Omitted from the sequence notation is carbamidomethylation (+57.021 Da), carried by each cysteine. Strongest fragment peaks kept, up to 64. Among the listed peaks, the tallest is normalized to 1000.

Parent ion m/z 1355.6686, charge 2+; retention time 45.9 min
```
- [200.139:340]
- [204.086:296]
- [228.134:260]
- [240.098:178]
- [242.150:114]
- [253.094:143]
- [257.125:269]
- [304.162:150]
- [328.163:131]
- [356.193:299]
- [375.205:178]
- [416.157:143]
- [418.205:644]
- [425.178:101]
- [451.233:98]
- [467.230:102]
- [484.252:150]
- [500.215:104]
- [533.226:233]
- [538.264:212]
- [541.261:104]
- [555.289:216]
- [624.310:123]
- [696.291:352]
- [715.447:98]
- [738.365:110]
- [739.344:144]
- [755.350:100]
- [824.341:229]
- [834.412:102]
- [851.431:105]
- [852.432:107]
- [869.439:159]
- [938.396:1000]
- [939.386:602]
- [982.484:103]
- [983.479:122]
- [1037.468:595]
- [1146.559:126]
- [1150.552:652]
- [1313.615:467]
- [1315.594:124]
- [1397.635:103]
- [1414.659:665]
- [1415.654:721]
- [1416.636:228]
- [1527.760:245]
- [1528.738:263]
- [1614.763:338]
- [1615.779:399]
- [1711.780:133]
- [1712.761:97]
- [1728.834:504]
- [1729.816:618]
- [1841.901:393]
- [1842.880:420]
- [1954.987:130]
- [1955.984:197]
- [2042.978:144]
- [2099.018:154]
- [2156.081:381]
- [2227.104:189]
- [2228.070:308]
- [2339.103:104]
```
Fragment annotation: y2+ = 304.162, y3+ = 418.205, y4+ = 533.226, y5+ = 696.291, y7+ = 938.396, y8+ = 1037.468, y9+ = 1150.552, y10+ = 1313.615, y11+ = 1414.659, y12+ = 1527.760, y13+ = 1614.763, y14+ = 1728.834, y15+ = 1841.901, y16+ = 1954.987, y18+ = 2099.018, y19+ = 2156.081, y20+ = 2227.104, b2+ = 228.134, b3+ = 356.193, b4+ = 484.252, b5+ = 555.289, b9+ = 869.439, y11-NH3+ = 1397.635, y14-NH3+ = 1711.780, b4-NH3+ = 467.230, b5-NH3+ = 538.264, b8-NH3+ = 739.344, b9-H2O+ = 851.431, b9-NH3+ = 852.432, a2+ = 200.139, internal IQ = 242.150, internal QQ = 257.125, internal QQA = 328.163, y11+ 13C = 1415.654, y13+ 13C = 1615.779, y16+ 13C = 1955.984
Hits:
1. NIQQAGGSLLNSITYLVNQYDNER, 90%
Formula: C116H184N34O41; Precursor error: -4.9 ppm; Bond coverage: 19 of 23; Taxon: Trichuris suis; Order not fixed by the main ion series: N1-I2, G7-S8, N18-Q19, E23-R24

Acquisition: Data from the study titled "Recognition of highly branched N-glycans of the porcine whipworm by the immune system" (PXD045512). The sample is from Trichuris suis. Enzyme used for proteolysis: trypsin. Spectra were acquired on Q Exactive.